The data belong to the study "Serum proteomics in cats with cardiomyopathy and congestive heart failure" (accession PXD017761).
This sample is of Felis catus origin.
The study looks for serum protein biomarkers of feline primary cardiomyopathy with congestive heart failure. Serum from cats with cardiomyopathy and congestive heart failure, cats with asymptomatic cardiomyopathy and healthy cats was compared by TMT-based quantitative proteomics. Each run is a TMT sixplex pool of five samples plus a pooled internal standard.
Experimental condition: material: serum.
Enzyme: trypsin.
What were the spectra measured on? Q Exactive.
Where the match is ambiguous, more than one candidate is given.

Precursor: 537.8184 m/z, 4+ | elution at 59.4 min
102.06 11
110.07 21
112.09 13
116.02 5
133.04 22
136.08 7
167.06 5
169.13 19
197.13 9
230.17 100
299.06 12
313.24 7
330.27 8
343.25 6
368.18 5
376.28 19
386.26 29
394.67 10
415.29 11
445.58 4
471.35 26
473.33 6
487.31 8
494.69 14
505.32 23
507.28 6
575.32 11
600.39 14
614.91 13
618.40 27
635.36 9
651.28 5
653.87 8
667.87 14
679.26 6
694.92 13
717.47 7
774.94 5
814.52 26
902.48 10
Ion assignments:
| m/z | ion |
|---|---|
| 102.06 | immonium E |
| 133.04 | immonium C(cam) |
| 230.17 | tag ion |
| 376.28 | y1+ |
| 445.58 | b7+++ |
| 471.35 | b2+ |
| 487.31 | y2-H2O+ |
| 505.32 | y2+ |
| 575.32 | int C(cam)GK(tmt) |
| 600.39 | b3+ |
| 614.91 | y7++ |
| 618.40 | y3+ |
| 667.87 | b7++ |
| 694.92 | y8++ |
| 717.47 | y4+ |
| 774.94 | y9++ |
| 814.52 | y5+ |
Rank 1: LK(tmt)EC(cam)C(cam)GK(tmt)PVLEK(tmt) - confident, 99%
PTMs: a TMT 6/10/11-plex tag on K2, carbamidomethylation on C4, carbamidomethylation on C5, a TMT 6/10/11-plex tag on K7 and a TMT 6/10/11-plex tag on K12
Precursor error: +1.4 ppm
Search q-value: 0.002
Protein: Albumin (ALB, P49064)
Stretches of unproven order: L1-K2, G6-K7